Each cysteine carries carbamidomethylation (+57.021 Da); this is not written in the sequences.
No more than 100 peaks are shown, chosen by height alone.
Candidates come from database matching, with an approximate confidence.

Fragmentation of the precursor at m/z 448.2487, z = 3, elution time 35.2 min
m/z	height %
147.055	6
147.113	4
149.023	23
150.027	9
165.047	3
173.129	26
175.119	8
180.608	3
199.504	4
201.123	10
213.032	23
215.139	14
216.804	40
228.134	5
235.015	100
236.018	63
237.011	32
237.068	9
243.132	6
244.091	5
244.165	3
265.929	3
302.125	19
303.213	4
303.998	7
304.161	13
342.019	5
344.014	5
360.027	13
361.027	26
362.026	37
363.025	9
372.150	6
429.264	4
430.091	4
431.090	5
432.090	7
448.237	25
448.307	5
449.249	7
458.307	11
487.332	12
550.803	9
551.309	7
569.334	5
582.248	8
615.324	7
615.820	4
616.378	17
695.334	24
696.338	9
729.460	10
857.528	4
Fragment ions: 147.113 (y1 +K), 303.213 (y2 +R), 487.332 (y4 +AL), 616.378 (y5 +E), 729.460 (y6 +I), 857.528 (y7 +Q), 429.264 (y7(2+)), 550.803 (y9(2+) +NE), 615.324 (y10(2+) +E), 243.132 (b2 +LE), 215.139 (a2), 551.309 (y9(2+) isotope)
Interpretation: LENEQIEALRK
ID confidence: 0.99
Runners-up: none
Modified residues: none | Precursor error: -0.7 ppm | Bond coverage: 8 of 10 | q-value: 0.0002 | Species: Danio rerio

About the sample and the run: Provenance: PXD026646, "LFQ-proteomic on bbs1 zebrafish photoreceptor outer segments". Organism of origin: Danio rerio. The peptides result from digestion with trypsin. The instrument was Q Exactive HF, and the fragmentation method was HCD.